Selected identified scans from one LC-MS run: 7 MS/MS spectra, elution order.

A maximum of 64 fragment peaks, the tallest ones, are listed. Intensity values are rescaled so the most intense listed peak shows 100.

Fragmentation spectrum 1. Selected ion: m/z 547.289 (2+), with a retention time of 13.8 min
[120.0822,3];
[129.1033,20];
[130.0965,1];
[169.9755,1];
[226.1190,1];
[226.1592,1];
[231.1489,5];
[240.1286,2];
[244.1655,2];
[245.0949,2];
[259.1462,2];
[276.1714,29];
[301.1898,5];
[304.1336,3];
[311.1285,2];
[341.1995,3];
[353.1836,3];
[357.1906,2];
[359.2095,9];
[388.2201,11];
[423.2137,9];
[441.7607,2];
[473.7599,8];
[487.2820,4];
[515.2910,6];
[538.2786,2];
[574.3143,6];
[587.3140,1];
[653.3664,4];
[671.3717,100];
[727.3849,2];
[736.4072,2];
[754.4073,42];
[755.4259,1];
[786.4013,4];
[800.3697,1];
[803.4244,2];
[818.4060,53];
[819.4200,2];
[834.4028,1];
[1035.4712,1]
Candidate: FKM[Oxidation]PSVSGPK
Probability: 99%
Could also be: none
Matched intensity: 88%
Peaks accounted for:
[120.0822,3] <Imm-F>;
[129.1033,20] <y1-H2O>;
[130.0965,1] <unassigned>;
[169.9755,1] <unassigned>;
[226.1190,1] <unassigned>;
[226.1592,1] <unassigned>;
[231.1489,5] <unassigned>;
[240.1286,2] <unassigned>;
[244.1655,2] <y2>;
[245.0949,2] <int. M[Oxidation]P>;
[259.1462,2] <b2-NH3>;
[276.1714,29] <b2>;
[301.1898,5] <y3>;
[304.1336,3] <unassigned>;
[311.1285,2] <unassigned>;
[341.1995,3] <unassigned>;
[353.1836,3] <unassigned>;
[357.1906,2] <unassigned>;
[359.2095,9] <b3-CH4SO>;
[388.2201,11] <y4>;
[423.2137,9] <b3>;
[441.7607,2] <unassigned>;
[473.7599,8] <y9++>;
[487.2820,4] <y5>;
[515.2910,6] <precursor-CH4SO++>;
[538.2786,2] <precursor-H2O++>;
[574.3143,6] <y6>;
[587.3140,1] <unassigned>;
[653.3664,4] <y7-H2O>;
[671.3717,100] <y7>;
[727.3849,2] <unassigned>;
[736.4072,2] <unassigned>;
[754.4073,42] <y8-CH4SO>;
[755.4259,1] <unassigned>;
[786.4013,4] <unassigned>;
[800.3697,1] <unassigned>;
[803.4244,2] <unassigned>;
[818.4060,53] <y8>;
[819.4200,2] <unassigned>;
[834.4028,1] <unassigned>;
[1035.4712,1] <unassigned>

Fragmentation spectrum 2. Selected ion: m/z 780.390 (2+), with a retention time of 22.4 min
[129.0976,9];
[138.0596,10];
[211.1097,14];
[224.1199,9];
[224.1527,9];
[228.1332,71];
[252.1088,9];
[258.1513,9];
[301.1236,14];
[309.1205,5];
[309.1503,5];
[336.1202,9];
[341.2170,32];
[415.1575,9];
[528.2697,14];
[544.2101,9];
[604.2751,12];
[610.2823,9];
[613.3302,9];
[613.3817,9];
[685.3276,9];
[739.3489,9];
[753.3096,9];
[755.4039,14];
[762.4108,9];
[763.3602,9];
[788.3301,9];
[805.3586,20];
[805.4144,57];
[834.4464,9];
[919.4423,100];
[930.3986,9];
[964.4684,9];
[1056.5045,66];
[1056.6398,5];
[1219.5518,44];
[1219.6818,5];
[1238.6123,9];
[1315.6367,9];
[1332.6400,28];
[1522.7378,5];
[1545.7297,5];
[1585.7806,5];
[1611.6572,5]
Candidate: VQIYHNPSNNAFR
Probability: 90%
Could also be: none
Matched intensity: 54%
Peaks accounted for:
[129.0976,9] <unassigned>;
[138.0596,10] <unassigned>;
[211.1097,14] <b2-NH3>;
[224.1199,9] <unassigned>;
[224.1527,9] <unassigned>;
[228.1332,71] <b2>;
[252.1088,9] <int. HN>;
[258.1513,9] <unassigned>;
[301.1236,14] <unassigned>;
[309.1205,5] <unassigned>;
[309.1503,5] <unassigned>;
[336.1202,9] <unassigned>;
[341.2170,32] <b3>;
[415.1575,9] <unassigned>;
[528.2697,14] <unassigned>;
[544.2101,9] <unassigned>;
[604.2751,12] <y5-NH3>;
[610.2823,9] <y10++>;
[613.3302,9] <unassigned>;
[613.3817,9] <unassigned>;
[685.3276,9] <unassigned>;
[739.3489,9] <unassigned>;
[753.3096,9] <unassigned>;
[755.4039,14] <unassigned>;
[762.4108,9] <unassigned>;
[763.3602,9] <unassigned>;
[788.3301,9] <unassigned>;
[805.3586,20] <unassigned>;
[805.4144,57] <unassigned>;
[834.4464,9] <unassigned>;
[919.4423,100] <y8>;
[930.3986,9] <unassigned>;
[964.4684,9] <unassigned>;
[1056.5045,66] <y9>;
[1056.6398,5] <unassigned>;
[1219.5518,44] <y10>;
[1219.6818,5] <unassigned>;
[1238.6123,9] <unassigned>;
[1315.6367,9] <y11-NH3>;
[1332.6400,28] <y11>;
[1522.7378,5] <unassigned>;
[1545.7297,5] <unassigned>;
[1585.7806,5] <unassigned>;
[1611.6572,5] <unassigned>

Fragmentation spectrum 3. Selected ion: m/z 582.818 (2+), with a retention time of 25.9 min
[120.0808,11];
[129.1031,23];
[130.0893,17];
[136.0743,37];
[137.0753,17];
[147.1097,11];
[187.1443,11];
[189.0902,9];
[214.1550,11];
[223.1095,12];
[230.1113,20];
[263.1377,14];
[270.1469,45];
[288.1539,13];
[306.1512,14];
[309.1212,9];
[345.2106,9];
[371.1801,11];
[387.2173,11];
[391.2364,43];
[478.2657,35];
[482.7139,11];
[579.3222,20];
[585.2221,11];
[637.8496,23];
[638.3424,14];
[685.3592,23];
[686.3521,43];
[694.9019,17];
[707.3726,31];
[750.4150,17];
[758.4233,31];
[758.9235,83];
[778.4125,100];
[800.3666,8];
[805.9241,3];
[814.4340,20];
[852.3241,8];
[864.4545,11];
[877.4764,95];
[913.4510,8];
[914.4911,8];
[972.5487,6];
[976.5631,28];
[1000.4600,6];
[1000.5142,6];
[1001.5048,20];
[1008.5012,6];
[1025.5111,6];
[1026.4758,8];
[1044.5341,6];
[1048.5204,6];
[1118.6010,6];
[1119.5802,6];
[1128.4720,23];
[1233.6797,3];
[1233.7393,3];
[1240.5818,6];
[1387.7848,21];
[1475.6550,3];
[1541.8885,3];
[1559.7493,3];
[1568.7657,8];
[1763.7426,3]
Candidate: TSVVAQTSPFK
Probability: 99%
Could also be: none
Matched intensity: 42%
Peaks accounted for:
[120.0808,11] <Imm-F>;
[129.1031,23] <y1-H2O>;
[130.0893,17] <unassigned>;
[136.0743,37] <unassigned>;
[137.0753,17] <unassigned>;
[147.1097,11] <unassigned>;
[187.1443,11] <unassigned>;
[189.0902,9] <b2>;
[214.1550,11] <unassigned>;
[223.1095,12] <unassigned>;
[230.1113,20] <unassigned>;
[263.1377,14] <unassigned>;
[270.1469,45] <b3-H2O>;
[288.1539,13] <b3>;
[306.1512,14] <unassigned>;
[309.1212,9] <unassigned>;
[345.2106,9] <unassigned>;
[371.1801,11] <unassigned>;
[387.2173,11] <b4>;
[391.2364,43] <y3>;
[478.2657,35] <y4>;
[482.7139,11] <unassigned>;
[579.3222,20] <y5>;
[585.2221,11] <unassigned>;
[637.8496,23] <unassigned>;
[638.3424,14] <unassigned>;
[685.3592,23] <unassigned>;
[686.3521,43] <unassigned>;
[694.9019,17] <unassigned>;
[707.3726,31] <y6>;
[750.4150,17] <unassigned>;
[758.4233,31] <unassigned>;
[758.9235,83] <unassigned>;
[778.4125,100] <y7>;
[800.3666,8] <unassigned>;
[805.9241,3] <unassigned>;
[814.4340,20] <unassigned>;
[852.3241,8] <unassigned>;
[864.4545,11] <unassigned>;
[877.4764,95] <y8>;
[913.4510,8] <unassigned>;
[914.4911,8] <unassigned>;
[972.5487,6] <unassigned>;
[976.5631,28] <y9>;
[1000.4600,6] <unassigned>;
[1000.5142,6] <b10-H2O>;
[1001.5048,20] <b10-NH3>;
[1008.5012,6] <unassigned>;
[1025.5111,6] <unassigned>;
[1026.4758,8] <unassigned>;
[1044.5341,6] <unassigned>;
[1048.5204,6] <unassigned>;
[1118.6010,6] <unassigned>;
[1119.5802,6] <unassigned>;
[1128.4720,23] <unassigned>;
[1233.6797,3] <unassigned>;
[1233.7393,3] <unassigned>;
[1240.5818,6] <unassigned>;
[1387.7848,21] <unassigned>;
[1475.6550,3] <unassigned>;
[1541.8885,3] <unassigned>;
[1559.7493,3] <unassigned>;
[1568.7657,8] <unassigned>;
[1763.7426,3] <unassigned>

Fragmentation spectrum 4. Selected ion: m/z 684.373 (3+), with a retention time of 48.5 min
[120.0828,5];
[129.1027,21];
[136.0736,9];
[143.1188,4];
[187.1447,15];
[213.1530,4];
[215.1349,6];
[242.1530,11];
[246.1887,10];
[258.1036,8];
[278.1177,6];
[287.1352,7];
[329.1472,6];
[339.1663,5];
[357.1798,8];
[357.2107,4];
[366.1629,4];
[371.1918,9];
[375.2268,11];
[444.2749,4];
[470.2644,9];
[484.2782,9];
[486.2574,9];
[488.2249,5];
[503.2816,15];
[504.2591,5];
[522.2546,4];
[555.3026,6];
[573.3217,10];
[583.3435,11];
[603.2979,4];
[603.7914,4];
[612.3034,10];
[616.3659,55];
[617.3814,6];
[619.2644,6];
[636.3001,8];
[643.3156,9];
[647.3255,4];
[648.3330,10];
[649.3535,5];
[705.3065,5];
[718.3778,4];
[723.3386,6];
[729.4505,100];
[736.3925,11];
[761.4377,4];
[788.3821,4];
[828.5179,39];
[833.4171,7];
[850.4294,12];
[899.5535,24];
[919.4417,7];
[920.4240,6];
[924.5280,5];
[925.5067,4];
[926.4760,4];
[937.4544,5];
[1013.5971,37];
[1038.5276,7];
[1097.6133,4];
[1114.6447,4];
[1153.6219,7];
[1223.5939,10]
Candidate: TLKTEYNSTNAVLLQEVK
Probability: 99%
Could also be: none
Matched intensity: 73%
Peaks accounted for:
[120.0828,5] <unassigned>;
[129.1027,21] <y1-H2O>;
[136.0736,9] <Imm-Y>;
[143.1188,4] <unassigned>;
[187.1447,15] <a2>;
[213.1530,4] <unassigned>;
[215.1349,6] <b2>;
[242.1530,11] <unassigned>;
[246.1887,10] <unassigned>;
[258.1036,8] <unassigned>;
[278.1177,6] <unassigned>;
[287.1352,7] <int. TNA>;
[329.1472,6] <unassigned>;
[339.1663,5] <unassigned>;
[357.1798,8] <unassigned>;
[357.2107,4] <y3-H2O>;
[366.1629,4] <unassigned>;
[371.1918,9] <int. LQE>;
[375.2268,11] <y3>;
[444.2749,4] <b4>;
[470.2644,9] <unassigned>;
[484.2782,9] <int. LLQE>;
[486.2574,9] <y4-NH3>;
[488.2249,5] <unassigned>;
[503.2816,15] <y4>;
[504.2591,5] <unassigned>;
[522.2546,4] <int. KTEY>;
[555.3026,6] <b5-H2O>;
[573.3217,10] <b5>;
[583.3435,11] <unassigned>;
[603.2979,4] <b11-H2O++>;
[603.7914,4] <b11-NH3++>;
[612.3034,10] <b11++>;
[616.3659,55] <y5>;
[617.3814,6] <unassigned>;
[619.2644,6] <unassigned>;
[636.3001,8] <unassigned>;
[643.3156,9] <unassigned>;
[647.3255,4] <unassigned>;
[648.3330,10] <unassigned>;
[649.3535,5] <y12-H2O++>;
[705.3065,5] <unassigned>;
[718.3778,4] <b13++>;
[723.3386,6] <unassigned>;
[729.4505,100] <y6>;
[736.3925,11] <b6>;
[761.4377,4] <unassigned>;
[788.3821,4] <unassigned>;
[828.5179,39] <y7>;
[833.4171,7] <b7-NH3>;
[850.4294,12] <b7>;
[899.5535,24] <y8>;
[919.4417,7] <b8-H2O>;
[920.4240,6] <b8-NH3>;
[924.5280,5] <unassigned>;
[925.5067,4] <unassigned>;
[926.4760,4] <unassigned>;
[937.4544,5] <b8>;
[1013.5971,37] <y9>;
[1038.5276,7] <b9>;
[1097.6133,4] <y10-NH3>;
[1114.6447,4] <y10>;
[1153.6219,7] <unassigned>;
[1223.5939,10] <b11>

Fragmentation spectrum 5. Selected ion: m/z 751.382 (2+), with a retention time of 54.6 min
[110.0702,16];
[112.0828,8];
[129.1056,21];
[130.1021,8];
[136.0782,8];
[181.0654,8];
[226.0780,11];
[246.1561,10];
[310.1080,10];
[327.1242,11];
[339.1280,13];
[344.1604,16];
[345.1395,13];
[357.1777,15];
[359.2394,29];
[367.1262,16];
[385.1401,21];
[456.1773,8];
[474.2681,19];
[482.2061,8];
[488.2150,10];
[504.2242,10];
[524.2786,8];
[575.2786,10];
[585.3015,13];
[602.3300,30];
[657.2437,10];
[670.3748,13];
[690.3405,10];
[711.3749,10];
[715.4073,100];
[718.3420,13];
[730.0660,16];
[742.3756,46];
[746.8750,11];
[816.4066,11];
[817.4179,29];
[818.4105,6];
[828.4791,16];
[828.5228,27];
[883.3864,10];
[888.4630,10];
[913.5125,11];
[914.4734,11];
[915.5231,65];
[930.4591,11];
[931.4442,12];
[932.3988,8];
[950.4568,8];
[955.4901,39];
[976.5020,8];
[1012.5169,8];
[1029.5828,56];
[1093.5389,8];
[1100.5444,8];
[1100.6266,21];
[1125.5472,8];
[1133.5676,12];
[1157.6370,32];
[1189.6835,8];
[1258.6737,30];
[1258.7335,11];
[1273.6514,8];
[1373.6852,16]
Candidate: QDTGANSILQDIAR
Probability: 99%
Could also be: none
Matched intensity: 53%
Peaks accounted for:
[110.0702,16] <unassigned>;
[112.0828,8] <unassigned>;
[129.1056,21] <unassigned>;
[130.1021,8] <unassigned>;
[136.0782,8] <unassigned>;
[181.0654,8] <unassigned>;
[226.0780,11] <b2-H2O>;
[246.1561,10] <y2>;
[310.1080,10] <unassigned>;
[327.1242,11] <b3-H2O>;
[339.1280,13] <unassigned>;
[344.1604,16] <unassigned>;
[345.1395,13] <b3>;
[357.1777,15] <int. LQD>;
[359.2394,29] <y3>;
[367.1262,16] <unassigned>;
[385.1401,21] <b4-NH3>;
[456.1773,8] <b5-NH3>;
[474.2681,19] <y4>;
[482.2061,8] <unassigned>;
[488.2150,10] <unassigned>;
[504.2242,10] <unassigned>;
[524.2786,8] <unassigned>;
[575.2786,10] <unassigned>;
[585.3015,13] <y5-NH3>;
[602.3300,30] <y5>;
[657.2437,10] <b7-NH3>;
[670.3748,13] <unassigned>;
[690.3405,10] <unassigned>;
[711.3749,10] <unassigned>;
[715.4073,100] <y6>;
[718.3420,13] <unassigned>;
[730.0660,16] <unassigned>;
[742.3756,46] <precursor-H2O++>;
[746.8750,11] <unassigned>;
[816.4066,11] <unassigned>;
[817.4179,29] <unassigned>;
[818.4105,6] <unassigned>;
[828.4791,16] <y7>;
[828.5228,27] <unassigned>;
[883.3864,10] <unassigned>;
[888.4630,10] <unassigned>;
[913.5125,11] <unassigned>;
[914.4734,11] <unassigned>;
[915.5231,65] <y8>;
[930.4591,11] <unassigned>;
[931.4442,12] <unassigned>;
[932.3988,8] <unassigned>;
[950.4568,8] <unassigned>;
[955.4901,39] <unassigned>;
[976.5020,8] <unassigned>;
[1012.5169,8] <unassigned>;
[1029.5828,56] <y9>;
[1093.5389,8] <unassigned>;
[1100.5444,8] <unassigned>;
[1100.6266,21] <y10>;
[1125.5472,8] <unassigned>;
[1133.5676,12] <unassigned>;
[1157.6370,32] <y11>;
[1189.6835,8] <unassigned>;
[1258.6737,30] <y12>;
[1258.7335,11] <unassigned>;
[1273.6514,8] <unassigned>;
[1373.6852,16] <y13>

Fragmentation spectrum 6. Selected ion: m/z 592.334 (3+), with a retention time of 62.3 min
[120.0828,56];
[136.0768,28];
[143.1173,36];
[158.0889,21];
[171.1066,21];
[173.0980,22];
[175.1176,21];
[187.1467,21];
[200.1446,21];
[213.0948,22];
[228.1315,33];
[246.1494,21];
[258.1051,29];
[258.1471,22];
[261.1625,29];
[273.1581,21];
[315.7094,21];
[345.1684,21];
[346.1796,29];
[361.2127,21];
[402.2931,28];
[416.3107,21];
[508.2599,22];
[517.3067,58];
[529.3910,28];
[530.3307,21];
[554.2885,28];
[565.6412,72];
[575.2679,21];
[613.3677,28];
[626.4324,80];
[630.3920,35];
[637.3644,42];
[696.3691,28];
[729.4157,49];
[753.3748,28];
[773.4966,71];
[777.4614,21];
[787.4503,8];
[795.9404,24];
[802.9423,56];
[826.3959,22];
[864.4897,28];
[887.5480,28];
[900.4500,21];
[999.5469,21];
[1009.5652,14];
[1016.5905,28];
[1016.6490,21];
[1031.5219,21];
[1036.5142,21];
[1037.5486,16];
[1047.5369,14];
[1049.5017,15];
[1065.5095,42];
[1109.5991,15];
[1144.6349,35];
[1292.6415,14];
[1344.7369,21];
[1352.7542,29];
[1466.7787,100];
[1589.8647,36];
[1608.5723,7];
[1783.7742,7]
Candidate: AVFLAEQENFPILKR
Probability: 99%
Could also be: none
Matched intensity: 29%
Peaks accounted for:
[120.0828,56] <Imm-F>;
[136.0768,28] <unassigned>;
[143.1173,36] <a2>;
[158.0889,21] <unassigned>;
[171.1066,21] <unassigned>;
[173.0980,22] <unassigned>;
[175.1176,21] <y1>;
[187.1467,21] <unassigned>;
[200.1446,21] <unassigned>;
[213.0948,22] <unassigned>;
[228.1315,33] <unassigned>;
[246.1494,21] <unassigned>;
[258.1051,29] <unassigned>;
[258.1471,22] <unassigned>;
[261.1625,29] <unassigned>;
[273.1581,21] <unassigned>;
[315.7094,21] <unassigned>;
[345.1684,21] <unassigned>;
[346.1796,29] <unassigned>;
[361.2127,21] <unassigned>;
[402.2931,28] <unassigned>;
[416.3107,21] <unassigned>;
[508.2599,22] <unassigned>;
[517.3067,58] <unassigned>;
[529.3910,28] <y4>;
[530.3307,21] <unassigned>;
[554.2885,28] <unassigned>;
[565.6412,72] <unassigned>;
[575.2679,21] <unassigned>;
[613.3677,28] <unassigned>;
[626.4324,80] <y5>;
[630.3920,35] <unassigned>;
[637.3644,42] <unassigned>;
[696.3691,28] <unassigned>;
[729.4157,49] <y12++>;
[753.3748,28] <unassigned>;
[773.4966,71] <y6>;
[777.4614,21] <unassigned>;
[787.4503,8] <unassigned>;
[795.9404,24] <unassigned>;
[802.9423,56] <y13++>;
[826.3959,22] <unassigned>;
[864.4897,28] <unassigned>;
[887.5480,28] <y7>;
[900.4500,21] <unassigned>;
[999.5469,21] <y8-NH3>;
[1009.5652,14] <unassigned>;
[1016.5905,28] <y8>;
[1016.6490,21] <unassigned>;
[1031.5219,21] <unassigned>;
[1036.5142,21] <unassigned>;
[1037.5486,16] <unassigned>;
[1047.5369,14] <unassigned>;
[1049.5017,15] <unassigned>;
[1065.5095,42] <unassigned>;
[1109.5991,15] <unassigned>;
[1144.6349,35] <y9>;
[1292.6415,14] <unassigned>;
[1344.7369,21] <y11>;
[1352.7542,29] <unassigned>;
[1466.7787,100] <unassigned>;
[1589.8647,36] <unassigned>;
[1608.5723,7] <unassigned>;
[1783.7742,7] <unassigned>

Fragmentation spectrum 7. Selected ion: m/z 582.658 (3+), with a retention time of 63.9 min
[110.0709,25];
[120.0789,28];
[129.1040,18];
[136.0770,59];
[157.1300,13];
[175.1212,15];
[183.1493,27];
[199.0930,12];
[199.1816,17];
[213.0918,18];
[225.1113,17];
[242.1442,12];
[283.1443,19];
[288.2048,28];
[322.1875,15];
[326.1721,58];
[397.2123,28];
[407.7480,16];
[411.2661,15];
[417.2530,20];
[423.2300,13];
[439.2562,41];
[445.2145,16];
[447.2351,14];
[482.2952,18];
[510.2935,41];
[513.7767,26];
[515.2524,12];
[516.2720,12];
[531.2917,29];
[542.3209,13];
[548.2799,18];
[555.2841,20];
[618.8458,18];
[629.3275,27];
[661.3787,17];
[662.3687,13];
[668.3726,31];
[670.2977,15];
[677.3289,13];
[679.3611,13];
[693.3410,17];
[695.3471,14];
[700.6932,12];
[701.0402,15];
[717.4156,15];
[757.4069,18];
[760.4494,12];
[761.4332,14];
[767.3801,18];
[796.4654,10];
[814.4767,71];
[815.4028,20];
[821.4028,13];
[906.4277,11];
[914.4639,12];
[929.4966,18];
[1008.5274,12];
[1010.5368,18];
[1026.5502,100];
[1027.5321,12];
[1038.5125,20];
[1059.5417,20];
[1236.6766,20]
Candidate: APLDIPIPDPAKEELK
Probability: 90%
Could also be: none
Matched intensity: 36%
Peaks accounted for:
[110.0709,25] <unassigned>;
[120.0789,28] <unassigned>;
[129.1040,18] <y1-H2O>;
[136.0770,59] <unassigned>;
[157.1300,13] <unassigned>;
[175.1212,15] <unassigned>;
[183.1493,27] <unassigned>;
[199.0930,12] <unassigned>;
[199.1816,17] <unassigned>;
[213.0918,18] <unassigned>;
[225.1113,17] <unassigned>;
[242.1442,12] <unassigned>;
[283.1443,19] <unassigned>;
[288.2048,28] <unassigned>;
[322.1875,15] <unassigned>;
[326.1721,58] <int. PLD>;
[397.2123,28] <b4>;
[407.7480,16] <unassigned>;
[411.2661,15] <unassigned>;
[417.2530,20] <unassigned>;
[423.2300,13] <unassigned>;
[439.2562,41] <int. PLDI>;
[445.2145,16] <unassigned>;
[447.2351,14] <unassigned>;
[482.2952,18] <a5>;
[510.2935,41] <b5>;
[513.7767,26] <y9++>;
[515.2524,12] <unassigned>;
[516.2720,12] <unassigned>;
[531.2917,29] <unassigned>;
[542.3209,13] <unassigned>;
[548.2799,18] <unassigned>;
[555.2841,20] <unassigned>;
[618.8458,18] <y11++>;
[629.3275,27] <unassigned>;
[661.3787,17] <unassigned>;
[662.3687,13] <unassigned>;
[668.3726,31] <unassigned>;
[670.2977,15] <unassigned>;
[677.3289,13] <unassigned>;
[679.3611,13] <unassigned>;
[693.3410,17] <unassigned>;
[695.3471,14] <unassigned>;
[700.6932,12] <unassigned>;
[701.0402,15] <unassigned>;
[717.4156,15] <y6>;
[757.4069,18] <unassigned>;
[760.4494,12] <unassigned>;
[761.4332,14] <unassigned>;
[767.3801,18] <unassigned>;
[796.4654,10] <y7-H2O>;
[814.4767,71] <y7>;
[815.4028,20] <unassigned>;
[821.4028,13] <unassigned>;
[906.4277,11] <unassigned>;
[914.4639,12] <unassigned>;
[929.4966,18] <y8>;
[1008.5274,12] <y9-H2O>;
[1010.5368,18] <unassigned>;
[1026.5502,100] <y9>;
[1027.5321,12] <unassigned>;
[1038.5125,20] <unassigned>;
[1059.5417,20] <unassigned>;
[1236.6766,20] <y11>

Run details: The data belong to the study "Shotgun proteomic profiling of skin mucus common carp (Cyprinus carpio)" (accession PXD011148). Derived from Cyprinus carpio. Mucus solubilized in urea/thiourea/CHAPS lysis buffer, sonicated; 1D SDS-PAGE, silver staining, in-gel trypsin digestion; nano-LC on a 25 cm PepMap C18 column, TripleTOF 5600+ with IDA library runs and SWATH quantification. Recorded for this sample: material: skin mucus; treatment: Ichthyophthirius multifiliis exposure by cohabitation; time: 1 day post-exposure; group: exposed 1 day. Protease used: trypsin. Mass spectrometer: TripleTOF 5600.